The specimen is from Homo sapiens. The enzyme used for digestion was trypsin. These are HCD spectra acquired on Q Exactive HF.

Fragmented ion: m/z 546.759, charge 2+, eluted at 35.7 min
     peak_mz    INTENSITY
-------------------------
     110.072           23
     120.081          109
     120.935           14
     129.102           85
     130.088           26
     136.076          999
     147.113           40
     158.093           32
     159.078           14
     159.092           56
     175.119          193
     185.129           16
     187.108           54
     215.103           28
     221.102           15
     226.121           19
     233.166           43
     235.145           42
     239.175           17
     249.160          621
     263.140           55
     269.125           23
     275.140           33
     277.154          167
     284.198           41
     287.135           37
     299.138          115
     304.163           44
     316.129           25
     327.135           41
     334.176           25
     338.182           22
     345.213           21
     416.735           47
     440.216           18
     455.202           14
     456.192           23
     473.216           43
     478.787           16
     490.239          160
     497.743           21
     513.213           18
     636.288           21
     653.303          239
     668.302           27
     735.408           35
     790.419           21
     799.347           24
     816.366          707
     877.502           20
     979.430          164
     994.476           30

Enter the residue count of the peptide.
Its length is 7 residues.

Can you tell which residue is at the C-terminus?
It is arginine (R).

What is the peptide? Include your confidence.
LYYYWER
Confidence: 99%

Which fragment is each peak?
* 136.076 = Imm-Y
* 158.093 = y1-NH3
* 159.092 = Imm-W
* 175.119 = y1
* 249.160 = a2
* 277.154 = b2
* 287.135 = y2-NH3
* 299.138 = YY-CO internal
* 304.163 = y2
* 316.129 = WE internal
* 327.135 = YY internal
* 440.216 = b3
* 473.216 = y3-NH3
* 490.239 = y3
* 513.213 = YYW internal
* 653.303 = y4
* 799.347 = y5-NH3
* 816.366 = y5
* 979.430 = y6